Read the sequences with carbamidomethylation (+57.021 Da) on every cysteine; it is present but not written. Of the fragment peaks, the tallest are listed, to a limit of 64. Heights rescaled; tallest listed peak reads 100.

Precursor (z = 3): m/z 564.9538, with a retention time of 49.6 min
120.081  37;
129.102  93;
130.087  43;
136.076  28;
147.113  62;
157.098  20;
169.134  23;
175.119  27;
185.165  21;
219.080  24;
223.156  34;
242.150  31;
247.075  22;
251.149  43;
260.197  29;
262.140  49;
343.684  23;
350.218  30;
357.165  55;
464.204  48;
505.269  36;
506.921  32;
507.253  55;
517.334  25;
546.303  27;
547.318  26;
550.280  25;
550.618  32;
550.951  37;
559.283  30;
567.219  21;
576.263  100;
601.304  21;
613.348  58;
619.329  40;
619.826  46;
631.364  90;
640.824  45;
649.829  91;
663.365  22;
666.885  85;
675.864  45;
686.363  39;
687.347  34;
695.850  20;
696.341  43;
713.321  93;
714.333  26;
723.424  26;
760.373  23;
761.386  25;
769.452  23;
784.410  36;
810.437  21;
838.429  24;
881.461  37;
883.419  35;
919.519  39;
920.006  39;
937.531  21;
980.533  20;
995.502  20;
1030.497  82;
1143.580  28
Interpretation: [Carbamyl]-LQQHIFAVHGQEDK, confident
Formula: C74H113N23O23; Calculated mass: 1691.8380 Da; Share of listed intensity explained: 39%; Bond coverage: 10 of 13; Observed mass: 1691.840 Da; Order not fixed by the main ion series: G10-E12
Peaks accounted for:
- y5, 576.263
- y6, 713.321
- a1, 129.102
- y9, 1030.497
- y1, 147.113
- y6^2, 357.165
- y2, 262.140
- y11^2, 640.824
- y1-17, 130.087
- y12-17^2, 696.341
- imm(F), 120.081
- b7, 881.461
- y8, 883.419
- prec-17^3, 559.283
- y10, 1143.580
- b4, 550.280
- y13-17^2, 760.373
- b5, 663.365
- b8, 980.533
- b1, 157.098
- y12-18^2, 695.850

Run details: Species: Homo sapiens. Sample details: strain: U2OS; treatment: hydroxyurea; time: 24 h; extract: His10-SUMO-2 conjugate purification (denaturing). Digestion was done with trypsin. Spectra were acquired by HCD fragmentation.